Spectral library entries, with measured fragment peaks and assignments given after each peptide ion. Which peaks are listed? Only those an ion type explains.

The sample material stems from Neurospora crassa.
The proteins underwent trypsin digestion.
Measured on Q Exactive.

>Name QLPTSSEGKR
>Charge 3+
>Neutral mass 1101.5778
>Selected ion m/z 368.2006
Mass	INTENSITY	Annotation
101.072	21	a1
102.056	20	imm E
112.088	21	imm R-NH3
157.109	5	y1-H2O
158.093	12	y1-NH3
175.120	100	y1
180.622	11	y3^2+
214.155	32	a2
224.140	24	b2-H2O
288.660	5	y5^2+
303.215	6	y2
332.173	6	y6^2+
360.236	28	y3
382.701	9	y7^2+
422.217	5	y8-H2O^2+
431.223	6	y8^2+
489.277	14	y4
576.314	23	y5
663.344	46	y6
764.391	43	y7
Posterior probability: 99%